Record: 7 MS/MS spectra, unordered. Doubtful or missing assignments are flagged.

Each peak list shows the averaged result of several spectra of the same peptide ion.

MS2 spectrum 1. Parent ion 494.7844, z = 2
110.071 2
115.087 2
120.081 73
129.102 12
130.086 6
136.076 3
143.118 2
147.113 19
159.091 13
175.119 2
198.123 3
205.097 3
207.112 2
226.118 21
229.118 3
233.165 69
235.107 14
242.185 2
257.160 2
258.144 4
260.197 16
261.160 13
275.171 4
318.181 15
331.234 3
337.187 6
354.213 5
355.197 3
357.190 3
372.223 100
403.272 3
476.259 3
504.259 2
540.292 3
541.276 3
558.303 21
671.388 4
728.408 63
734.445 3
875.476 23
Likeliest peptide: LFGLWPQK
Conf.: confident
Explained peaks: y1 +K = 147.113; y2 +Q = 275.171; y3 +P = 372.223; y4 +W = 558.303; y5 +L = 671.388; y6 +G = 728.408; y7 +F = 875.476; b2 +LF = 261.160; b3 +G = 318.181; y1-H2O = 129.102; y1-NH3 = 130.086; y2-H2O = 257.160; y2-NH3 = 258.144; y3-H2O = 354.213; y3-NH3 = 355.197; y4-H2O = 540.292; y4-NH3 = 541.276; a2 = 233.165; int. PQ-CO = 198.123; int. FG = 205.097; int. PQ = 226.118; int. GLW = 357.190; int. FGLW = 504.259; imm. F = 120.081; imm. W = 159.091

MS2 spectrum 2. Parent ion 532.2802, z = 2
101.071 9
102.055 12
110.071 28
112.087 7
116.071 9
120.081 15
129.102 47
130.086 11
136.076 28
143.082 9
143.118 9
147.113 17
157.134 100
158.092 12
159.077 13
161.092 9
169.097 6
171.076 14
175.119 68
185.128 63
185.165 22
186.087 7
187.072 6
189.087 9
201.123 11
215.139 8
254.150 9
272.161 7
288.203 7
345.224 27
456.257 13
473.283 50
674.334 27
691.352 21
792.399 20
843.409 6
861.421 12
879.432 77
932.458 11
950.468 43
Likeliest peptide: LASTW[+31.9898]QGIR
Conf.: confident
Explained peaks: y1 +R = 175.119; y2 +I = 288.203; y3 +G = 345.224; y4 +Q = 473.283; y5 +W[+31.9898] = 691.352; y6 +T = 792.399; y7 +S = 879.432; y8 +A = 950.468; b2 +LA = 185.128; b3 +S = 272.161; y1-NH3 = 158.092; y4-NH3 = 456.257; y7-H2O = 861.421; y8-H2O = 932.458; b3-H2O = 254.150; a2 = 157.134; int. AS = 159.077; int. ST-CO = 161.092; int. ST-H2O = 171.076; int. QG = 186.087; int. ST = 189.087; imm. Q = 101.071; imm. R-NH3 = 112.087

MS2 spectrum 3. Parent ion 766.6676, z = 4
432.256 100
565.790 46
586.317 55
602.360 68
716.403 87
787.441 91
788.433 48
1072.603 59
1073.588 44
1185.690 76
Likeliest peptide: KWRPQTFADVVGQEHVLTALANGLSLGR
Conf.: probable
Explained peaks: y4 = 432.256; y6 +GL = 602.360; y7 +N = 716.403; y8 +A = 787.441; y11 +TAL = 1072.603; y12 +L = 1185.690; b9²⁺ = 565.790; y8 iso1 = 788.433

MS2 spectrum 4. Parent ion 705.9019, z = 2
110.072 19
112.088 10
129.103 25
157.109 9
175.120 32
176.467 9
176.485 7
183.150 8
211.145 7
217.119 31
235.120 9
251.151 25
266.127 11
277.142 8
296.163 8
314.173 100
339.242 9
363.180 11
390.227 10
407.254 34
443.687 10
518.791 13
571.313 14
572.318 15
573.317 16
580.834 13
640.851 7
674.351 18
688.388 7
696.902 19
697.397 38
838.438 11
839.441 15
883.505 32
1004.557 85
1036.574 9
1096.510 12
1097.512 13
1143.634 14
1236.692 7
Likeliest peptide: LHRPYLAANLSR
Conf.: probable
Explained peaks: y1 +R = 175.120; y9 = 1004.557; y10²⁺ +R = 580.834; b2 +LH = 251.151; b3 +R = 407.254; b9 = 1036.574; b9²⁺ = 518.791; b11 +LS = 1236.692; y1-H2O = 157.109; y10-NH3 = 1143.634; y10-NH3²⁺ = 572.318; y11-NH3²⁺ = 640.851; b3-NH3 = 390.227; precursor-H2O²⁺ = 696.902; precursor-NH3²⁺ = 697.397; imm. H = 110.072; imm. R-NH3 = 112.088

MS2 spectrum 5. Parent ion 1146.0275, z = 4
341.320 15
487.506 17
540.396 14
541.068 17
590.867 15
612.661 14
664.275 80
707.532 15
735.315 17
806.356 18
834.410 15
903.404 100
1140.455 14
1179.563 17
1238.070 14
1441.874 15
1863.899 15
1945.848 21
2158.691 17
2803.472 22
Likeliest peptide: LEAGDSVWWHC[+57.0215]DVIHSVAPVENQQGWGNVMYIPAAPMC[+57.0215]EK
Conf.: possible
Explained peaks: y5 = 664.275; y6 +A = 735.315; y7 +A = 806.356; y8 +P = 903.404; y10 +YI = 1179.563

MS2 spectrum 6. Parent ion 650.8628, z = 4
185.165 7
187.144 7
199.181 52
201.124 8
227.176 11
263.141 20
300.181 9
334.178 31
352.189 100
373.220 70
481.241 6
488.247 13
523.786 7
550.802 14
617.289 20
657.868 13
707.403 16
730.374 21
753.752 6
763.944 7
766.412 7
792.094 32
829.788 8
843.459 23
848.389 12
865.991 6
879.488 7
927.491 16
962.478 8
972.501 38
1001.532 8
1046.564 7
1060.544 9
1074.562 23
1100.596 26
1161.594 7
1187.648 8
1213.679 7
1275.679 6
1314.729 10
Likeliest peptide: LIDGRESVGFLVTIKELLEDPTR
Conf.: confident
Explained peaks: y3 +PTR = 373.220; y4 +D = 488.247; y5 +E = 617.289; y6 +L = 730.374; y7 +L = 843.459; y8 +E = 972.501; y9 +K = 1100.596; y9²⁺ = 550.802; y10 +I = 1213.679; y11 +T = 1314.729; y11²⁺ = 657.868; y12²⁺ +V = 707.403; y13²⁺ +L = 763.944; y15²⁺ +GF = 865.991; y20³⁺ = 753.752; y21³⁺ +D = 792.094; y22³⁺ +I = 829.788; b2 +LI = 227.176; b9 = 927.491; b10 +F = 1074.562; b11 +L = 1187.648; b16²⁺ = 879.488; b6-NH3²⁺ = 334.178; a2 = 199.181; a10 = 1046.564; int. VT = 201.124

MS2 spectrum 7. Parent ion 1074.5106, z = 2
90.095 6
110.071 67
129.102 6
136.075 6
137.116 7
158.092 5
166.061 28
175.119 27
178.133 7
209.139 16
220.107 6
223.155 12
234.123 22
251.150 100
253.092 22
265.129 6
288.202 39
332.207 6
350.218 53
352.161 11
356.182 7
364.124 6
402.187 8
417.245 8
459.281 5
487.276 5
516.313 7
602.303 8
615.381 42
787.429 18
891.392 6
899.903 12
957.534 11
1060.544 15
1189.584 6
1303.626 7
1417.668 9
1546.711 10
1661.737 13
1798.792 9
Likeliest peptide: LHVHDENNECGIGDVVEIR
Conf.: confident
Explained peaks: y1 +R = 175.119; y2 +I = 288.202; y3 +E = 417.245; y4 +V = 516.313; y5 +V = 615.381; y7 +GD = 787.429; y9 +GI = 957.534; y10 +C = 1060.544; y11 +E = 1189.584; y12 +N = 1303.626; y13 +N = 1417.668; y14 +E = 1546.711; y15 +D = 1661.737; y16 +H = 1798.792; y16²⁺ = 899.903; b2 +LH = 251.150; b3 +V = 350.218; b4 +H = 487.276; b5 +D = 602.303; y1-NH3 = 158.092; y16-NH3²⁺ = 891.392; b3-H2O = 332.207; a2 = 223.155; a4 = 459.281; int. HD = 253.092; int. VHD = 352.161; imm. H = 110.071

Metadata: The sample is from Escherichia coli. Fragmentation used: HCD.